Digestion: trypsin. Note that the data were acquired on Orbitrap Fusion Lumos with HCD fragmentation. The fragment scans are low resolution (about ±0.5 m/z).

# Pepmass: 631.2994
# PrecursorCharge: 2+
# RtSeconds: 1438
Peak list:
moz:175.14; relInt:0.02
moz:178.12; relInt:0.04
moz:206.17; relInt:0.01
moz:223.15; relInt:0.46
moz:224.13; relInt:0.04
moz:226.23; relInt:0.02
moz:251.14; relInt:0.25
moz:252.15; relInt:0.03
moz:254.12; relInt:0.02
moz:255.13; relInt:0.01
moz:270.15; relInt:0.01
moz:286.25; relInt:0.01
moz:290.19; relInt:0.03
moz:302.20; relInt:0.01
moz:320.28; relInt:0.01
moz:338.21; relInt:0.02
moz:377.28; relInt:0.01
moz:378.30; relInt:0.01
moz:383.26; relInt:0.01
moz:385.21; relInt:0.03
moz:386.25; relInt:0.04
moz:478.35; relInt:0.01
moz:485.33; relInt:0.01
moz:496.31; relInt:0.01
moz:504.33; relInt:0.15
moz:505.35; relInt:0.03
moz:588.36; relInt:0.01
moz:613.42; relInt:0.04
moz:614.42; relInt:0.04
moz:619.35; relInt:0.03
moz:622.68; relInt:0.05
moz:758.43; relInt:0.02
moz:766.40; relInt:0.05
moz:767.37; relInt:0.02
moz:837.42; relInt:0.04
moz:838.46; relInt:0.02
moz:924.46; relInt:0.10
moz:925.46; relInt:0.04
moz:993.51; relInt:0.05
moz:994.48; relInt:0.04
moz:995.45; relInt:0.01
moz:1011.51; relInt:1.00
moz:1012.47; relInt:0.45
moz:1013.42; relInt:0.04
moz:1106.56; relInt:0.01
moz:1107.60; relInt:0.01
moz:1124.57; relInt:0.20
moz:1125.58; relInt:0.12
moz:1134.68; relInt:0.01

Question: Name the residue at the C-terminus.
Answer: Residue: arginine (R).

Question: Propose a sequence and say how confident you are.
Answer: HISSAFDSNQR
Match probability: 0.99

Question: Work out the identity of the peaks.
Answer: y1 at 175.14 | a2 at 223.15 | b2 at 251.14 | b3 at 338.21 | b5 at 496.31 | y4 at 504.33 | y4 M+1 at 505.35 | y5 at 619.35 | b7 at 758.43 | y6 at 766.40 | y6 M+1 at 767.37 | y7 at 837.42 | y7 M+1 at 838.46 | y8 at 924.46 | y8 M+1 at 925.46 | y9-H2O at 993.51 | y9 at 1011.51 | y9 M+1 at 1012.47 | y10 at 1124.57 | y10 M+1 at 1125.58

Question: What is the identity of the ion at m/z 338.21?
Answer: Ion b3 is the peak at m/z 338.21: the first 3 residues (HIS), charge 1+.

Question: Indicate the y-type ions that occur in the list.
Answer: y1, y4, y5, y6, y7, y8, y9 and y10.

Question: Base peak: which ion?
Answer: The signal at m/z 1011.51 corresponds to y9, namely the last 9 residues (SSAFDSNQR), charge 1+.

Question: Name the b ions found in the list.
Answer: b2, b3, b5 and b7.